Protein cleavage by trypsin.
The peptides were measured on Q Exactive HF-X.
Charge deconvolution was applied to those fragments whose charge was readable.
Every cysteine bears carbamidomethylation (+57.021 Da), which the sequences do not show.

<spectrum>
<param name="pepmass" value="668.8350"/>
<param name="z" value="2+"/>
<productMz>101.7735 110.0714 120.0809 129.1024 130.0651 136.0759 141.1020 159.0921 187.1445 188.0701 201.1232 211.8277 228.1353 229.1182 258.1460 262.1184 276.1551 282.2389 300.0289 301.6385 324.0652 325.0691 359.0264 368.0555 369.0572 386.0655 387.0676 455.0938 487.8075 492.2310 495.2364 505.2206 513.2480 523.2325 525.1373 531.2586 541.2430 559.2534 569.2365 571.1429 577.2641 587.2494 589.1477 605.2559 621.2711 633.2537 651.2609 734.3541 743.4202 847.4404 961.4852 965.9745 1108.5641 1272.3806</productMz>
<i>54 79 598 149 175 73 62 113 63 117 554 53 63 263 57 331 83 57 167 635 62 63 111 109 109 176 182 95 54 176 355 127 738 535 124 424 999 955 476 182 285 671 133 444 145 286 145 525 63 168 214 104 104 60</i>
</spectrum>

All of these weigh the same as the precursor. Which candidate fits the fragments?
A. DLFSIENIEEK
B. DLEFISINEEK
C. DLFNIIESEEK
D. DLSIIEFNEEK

Answer: C
The number of matched b and y ions is 4 for A, 4 for B, 8 for C and 3 for D.

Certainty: very strong, 99%
Annotated peaks:
immonium F: 120.08
a2: 201.12
y6: 734.35
b2: 229.12
y8: 961.49
y4: 492.23
y7: 847.44
y1-H2O: 129.10
y5: 621.27
y9: 1108.56
y2: 276.16
y2-H2O: 258.15